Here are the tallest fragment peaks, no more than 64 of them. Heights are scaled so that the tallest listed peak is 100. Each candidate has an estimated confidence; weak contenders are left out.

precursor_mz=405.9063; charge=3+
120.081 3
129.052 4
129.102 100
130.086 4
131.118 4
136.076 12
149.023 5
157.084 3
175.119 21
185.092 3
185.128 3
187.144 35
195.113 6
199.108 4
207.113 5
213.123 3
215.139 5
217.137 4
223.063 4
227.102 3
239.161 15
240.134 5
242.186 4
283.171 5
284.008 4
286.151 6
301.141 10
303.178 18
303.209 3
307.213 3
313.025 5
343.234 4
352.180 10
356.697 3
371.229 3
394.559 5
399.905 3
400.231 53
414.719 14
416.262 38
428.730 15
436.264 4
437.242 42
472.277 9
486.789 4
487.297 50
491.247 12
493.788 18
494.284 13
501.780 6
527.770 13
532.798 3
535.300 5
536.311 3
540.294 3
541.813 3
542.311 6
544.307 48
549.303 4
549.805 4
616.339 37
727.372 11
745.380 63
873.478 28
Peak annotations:
175.119 y1
303.178 y2
416.262 y3
487.297 y4
616.339 y5
745.380 y6
873.478 y7
437.242 y7^2
493.788 y8^2
544.307 y9^2
343.234 b3
286.151 y2-NH3
727.372 y6-H2O
428.730 y7-NH3^2
535.300 y9-H2O^2
213.123 b2-NH3
356.697 b6-NH3^2
399.905 precursor-H2O^3
400.231 precursor-NH3^3
185.128 int(AL)
187.144 int(TL-CO)
215.139 int(TL)
242.186 int(LK)
371.229 int(LKE)
472.277 int(TLKE)
First choice: KTLKEEALQR [0.99]
PTMs: none | Chemical formula: C52H94N16O17 | Monoisotopic mass: 1214.6983 Da | Mass error: -1.0 ppm | Matched intensity: 62% | Bonds covered: 9 of 9 | Observed mass: 1214.697 Da | Order taken from the database: none

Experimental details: The biological source of the sample is Homo sapiens. The experiment used HCD for fragmentation.